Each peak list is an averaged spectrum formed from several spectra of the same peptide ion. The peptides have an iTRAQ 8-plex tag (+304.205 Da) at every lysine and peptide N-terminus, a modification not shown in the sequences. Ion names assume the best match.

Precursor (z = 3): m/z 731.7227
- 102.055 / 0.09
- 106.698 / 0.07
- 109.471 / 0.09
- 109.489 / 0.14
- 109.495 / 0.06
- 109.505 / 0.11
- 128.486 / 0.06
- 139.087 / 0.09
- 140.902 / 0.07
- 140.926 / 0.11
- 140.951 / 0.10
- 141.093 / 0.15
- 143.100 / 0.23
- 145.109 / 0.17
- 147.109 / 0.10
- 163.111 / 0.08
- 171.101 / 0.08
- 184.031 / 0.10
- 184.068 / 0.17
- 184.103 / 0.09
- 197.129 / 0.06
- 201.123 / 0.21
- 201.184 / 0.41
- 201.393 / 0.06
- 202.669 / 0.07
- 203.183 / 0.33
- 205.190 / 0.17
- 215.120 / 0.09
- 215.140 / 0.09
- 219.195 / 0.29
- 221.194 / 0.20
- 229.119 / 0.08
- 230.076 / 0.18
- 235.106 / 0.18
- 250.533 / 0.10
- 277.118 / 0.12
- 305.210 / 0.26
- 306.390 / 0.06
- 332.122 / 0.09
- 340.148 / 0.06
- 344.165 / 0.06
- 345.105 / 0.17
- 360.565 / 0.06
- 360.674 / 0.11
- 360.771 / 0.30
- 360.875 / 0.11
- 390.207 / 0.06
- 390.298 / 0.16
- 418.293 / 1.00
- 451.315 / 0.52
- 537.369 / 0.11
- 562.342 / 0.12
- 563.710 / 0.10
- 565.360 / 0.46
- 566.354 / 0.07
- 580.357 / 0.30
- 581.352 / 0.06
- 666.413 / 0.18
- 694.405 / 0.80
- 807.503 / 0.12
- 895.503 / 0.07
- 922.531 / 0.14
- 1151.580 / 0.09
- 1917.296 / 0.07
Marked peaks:
- y1 +K, 451.315
- y2 +E, 580.357
- y5 +SDL, 895.503
- b1 +I, 418.293
- b2 +F, 565.360
- b3 +E, 694.405
- b4 +I, 807.503
- b5 +D, 922.531
- b7 +ND, 1151.580
- y2-H2O, 562.342
- a1, 390.298
- a2, 537.369
- a3, 666.413
- internal-DND, 345.105
- imm E, 102.055
- intact tag, 305.210
- b2 iso1, 566.354
- y2 iso1, 581.352
Best hit: IFEIDNDFSDLEK
Confidence: confident
Monoisotopic mass: 2192.1462 Da
Bond coverage: 9 of 12
Organism: Arabidopsis thaliana
Residues the ladder does not order: N6-D7, S9-L11

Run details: The sample was taken from Arabidopsis thaliana. How were the ions fragmented? By HCD.